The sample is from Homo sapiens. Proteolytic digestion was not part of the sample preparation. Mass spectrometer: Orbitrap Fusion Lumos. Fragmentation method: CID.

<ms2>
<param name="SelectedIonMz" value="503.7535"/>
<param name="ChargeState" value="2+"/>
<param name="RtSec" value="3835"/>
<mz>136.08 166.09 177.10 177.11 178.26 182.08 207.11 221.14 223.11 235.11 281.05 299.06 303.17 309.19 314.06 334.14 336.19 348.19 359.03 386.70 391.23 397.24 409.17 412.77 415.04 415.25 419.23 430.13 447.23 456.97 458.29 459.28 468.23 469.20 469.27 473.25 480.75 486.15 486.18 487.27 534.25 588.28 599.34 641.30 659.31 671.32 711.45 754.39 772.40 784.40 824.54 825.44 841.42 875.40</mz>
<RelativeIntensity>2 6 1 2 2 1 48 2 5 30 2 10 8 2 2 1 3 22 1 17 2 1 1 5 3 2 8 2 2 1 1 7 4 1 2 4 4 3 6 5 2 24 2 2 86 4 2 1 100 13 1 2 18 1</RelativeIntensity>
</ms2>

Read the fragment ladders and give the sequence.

A neutral mass of 1005.492 Da follows from the precursor at m/z 503.7535 with charge 2+.

y series | from C-terminus | start H2O + H+ (19.018):
y1 166.09: +147.07 = F
y2 223.11: +57.02 = G
y3 336.19: +113.08 = L/I
y4 473.25: +137.06 = H
y5 588.28: +115.03 = D
y6 659.31: +71.03 = A
y7 772.40: +113.09 = L/I
MH+ minus the last y ion: 234.10 = a gap consistent with A + Y, or F + S, or H + P

b series, N-terminal end first, starting from the mass of a proton (1.007):
b2 235.11: +234.10 = a gap consistent with A + Y, or F + S, or H + P
b3 348.19: +113.08 = L/I
b4 419.23: +71.04 = A
b5 534.25: +115.02 = D
b6 671.32: +137.07 = H
b7 784.40: +113.08 = L/I
b8 841.42: +57.02 = G
(MH+ - H2O) less the final b ion: 147.07 = F

These singly charged ions give only part of the sequence: <gap 234.10>LADHLGF. L is written for L/I.

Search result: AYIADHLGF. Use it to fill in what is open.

The gap of 234.10 is AY, calculated 234.100.
Whole peptide: calculated 1005.492 Da, measured 1005.492.

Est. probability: 99%
Peak annotations:
| m/z | ion |
|---|---|
| 136.08 | Imm-Y |
| 166.09 | y1 |
| 207.11 | a2 |
| 223.11 | y2 |
| 235.11 | b2 |
| 336.19 | y3 |
| 348.19 | b3 |
| 386.70 | y7++ |
| 391.23 | a4 |
| 419.23 | b4 |
| 468.23 | y8++ |
| 473.25 | y4 |
| 534.25 | b5 |
| 588.28 | y5 |
| 641.30 | y6-H2O |
| 659.31 | y6 |
| 671.32 | b6 |
| 754.39 | y7-H2O |
| 772.40 | y7 |
| 784.40 | b7 |
| 841.42 | b8 |